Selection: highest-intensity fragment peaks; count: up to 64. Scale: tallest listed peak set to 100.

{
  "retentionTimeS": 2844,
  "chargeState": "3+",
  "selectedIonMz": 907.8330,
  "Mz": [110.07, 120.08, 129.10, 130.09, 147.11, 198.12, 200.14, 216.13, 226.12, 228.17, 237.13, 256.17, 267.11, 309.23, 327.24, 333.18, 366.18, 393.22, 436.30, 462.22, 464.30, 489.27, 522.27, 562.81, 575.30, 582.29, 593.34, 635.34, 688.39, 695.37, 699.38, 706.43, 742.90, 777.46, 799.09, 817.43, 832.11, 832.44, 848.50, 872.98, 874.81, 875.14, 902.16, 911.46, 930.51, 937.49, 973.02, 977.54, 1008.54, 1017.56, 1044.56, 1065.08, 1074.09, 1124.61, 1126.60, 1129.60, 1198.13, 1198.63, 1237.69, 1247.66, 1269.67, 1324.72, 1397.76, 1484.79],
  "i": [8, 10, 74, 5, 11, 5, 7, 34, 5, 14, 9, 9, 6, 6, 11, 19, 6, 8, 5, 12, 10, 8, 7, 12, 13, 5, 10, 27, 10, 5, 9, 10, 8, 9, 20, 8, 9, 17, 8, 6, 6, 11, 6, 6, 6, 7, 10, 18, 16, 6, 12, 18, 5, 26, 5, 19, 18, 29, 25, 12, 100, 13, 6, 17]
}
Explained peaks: [(147.11, "y1 +K"), (333.18, "y3 +GE"), (462.22, "y4 +E"), (575.30, "y5 +L"), (688.39, "y6 +I"), (817.43, "y7 +E"), (930.51, "y8 +L"), (1044.56, "y9 +N"), (1269.67, "y11 +PQ"), (635.34, "y11^2"), (1397.76, "y12 +K"), (699.38, "y12^2"), (1484.79, "y13 +S"), (742.90, "y13^2"), (872.98, "y15^2 +FI"), (937.49, "y16^2 +E"), (973.02, "y17^2 +A"), (1008.54, "y18^2 +A"), (1065.08, "y19^2 +L"), (1129.60, "y20^2 +E"), (1198.13, "y21^2 +H"), (799.09, "y21^3"), (1247.66, "y22^2 +V"), (832.11, "y22^3"), (874.81, "y23^3 +K"), (228.17, "b2 +VK"), (327.24, "b3 +V"), (464.30, "b4 +H"), (593.34, "b5 +E"), (706.43, "b6 +L"), (777.46, "b7 +A"), (848.50, "b8 +A"), (977.54, "b9 +E"), (489.27, "b9^2"), (1124.61, "b10 +F"), (562.81, "b10^2"), (1237.69, "b11 +I"), (1324.72, "b12 +S"), (1017.56, "b18^2"), (1074.09, "b19^2 +I"), (129.10, "y1-18"), (130.09, "y1-17"), (309.23, "b3-18"), (436.30, "a4"), (198.12, "internal PQ-28"), (216.13, "internal SK"), (226.12, "internal PQ"), (237.13, "internal VH"), (256.17, "internal LAA"), (267.11, "internal HE"), (366.18, "internal VHE"), (582.29, "internal PQNLE"), (695.37, "internal PQNLEI"), (110.07, "H immonium"), (120.08, "F immonium"), (832.44, "y22^3 13C"), (875.14, "y23^3 13C"), (1198.63, "y21^2 13C")]
Proposed peptide: VKVHELAAEFISKPQNLEILEGEK
Est. probability: 0.99
Competing matches: none
Monoisotopic mass: 2720.4749 Da
Mass error: +0.8 ppm
Intensity explained: 95%
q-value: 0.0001
Observed mass: 2720.477 Da
Residues the ladder does not order: P14-Q15, G22-E23

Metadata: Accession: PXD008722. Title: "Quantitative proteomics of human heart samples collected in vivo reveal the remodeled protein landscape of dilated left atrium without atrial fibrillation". The sample derives from Homo sapiens. The sample: material: right atrium biopsy; clinical group: mitral valve regurgitation; fraction: 5. The peptides come from proteins digested with trypsin. Instrument: Q Exactive, HCD.